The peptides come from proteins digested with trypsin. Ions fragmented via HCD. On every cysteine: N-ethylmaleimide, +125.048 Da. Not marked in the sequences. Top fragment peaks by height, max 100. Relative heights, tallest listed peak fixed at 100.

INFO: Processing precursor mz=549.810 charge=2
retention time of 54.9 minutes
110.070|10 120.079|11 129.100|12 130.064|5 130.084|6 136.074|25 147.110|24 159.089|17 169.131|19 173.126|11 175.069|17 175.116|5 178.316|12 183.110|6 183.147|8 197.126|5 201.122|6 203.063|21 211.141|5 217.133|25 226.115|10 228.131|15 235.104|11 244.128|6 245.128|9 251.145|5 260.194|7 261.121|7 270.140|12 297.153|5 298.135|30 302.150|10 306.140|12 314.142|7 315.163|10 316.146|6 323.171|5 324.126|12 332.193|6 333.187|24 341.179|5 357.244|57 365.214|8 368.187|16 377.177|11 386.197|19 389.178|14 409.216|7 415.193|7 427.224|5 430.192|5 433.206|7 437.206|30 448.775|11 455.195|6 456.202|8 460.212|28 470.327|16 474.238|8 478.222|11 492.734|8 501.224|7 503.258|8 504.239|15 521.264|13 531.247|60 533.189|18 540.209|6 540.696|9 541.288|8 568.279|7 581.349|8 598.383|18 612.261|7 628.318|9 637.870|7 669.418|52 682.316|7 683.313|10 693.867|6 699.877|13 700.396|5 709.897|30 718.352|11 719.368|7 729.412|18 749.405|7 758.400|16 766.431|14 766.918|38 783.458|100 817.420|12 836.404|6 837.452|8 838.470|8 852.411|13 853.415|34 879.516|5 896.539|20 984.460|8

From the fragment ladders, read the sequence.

The precursor, m/z 549.810 with charge state 2+, has neutral mass 1097.605 Da.

The y ions, taken from the C-terminus, build up from water plus a proton (19.018):
y1 147.110: +128.092 = K
y2 260.194: +113.084 = L/I
y3 357.244: +97.050 = P
y4 470.327: +113.083 = L/I
y5 598.383: +128.056 = Q
y6 669.418: +71.035 = A
y7 783.458: +114.040 = N
y8 896.539: +113.081 = L/I
MH+ minus the last y ion: 202.07 = possibly A + M, or D + S

The b ions, taken from the N-terminus, build up from a proton (1.007):
b2 203.063: +202.056 = possibly D + S
b3 316.146: +113.083 = L/I
b4 430.192: +114.046 = N
b5 501.224: +71.032 = A

Reading, N- to C-terminus: [gap 202.056]LNAQLPLK (unresolved stretches are given as masses). Any L could be I.

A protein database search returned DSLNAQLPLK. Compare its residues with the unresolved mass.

Gap 202.056 -> DS (202.059)
The whole peptide comes to 1097.608 Da, against 1097.605 measured.

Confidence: very high, 99%
Peak annotations:
ion	m/z
y1-H2O+	129.10
y1-NH3+	130.08
y1+	147.11
a2+	175.07
b2+	203.06
y2+	260.19
internal-SLN-H2O	297.15
b3-H2O+	298.14
internal-NAQ	314.14
internal-SLN	315.16
b3+	316.15
y3+	357.24
internal-SLNA	386.20
internal-LNAQ	427.22
b4+	430.19
y8++	448.78
y4+	470.33
b5+	501.22
p-NH3++	541.29
y5+	598.38
y6+	669.42
y7-NH3+	766.43
y7+	783.46
y8-NH3+	879.52
y8+	896.54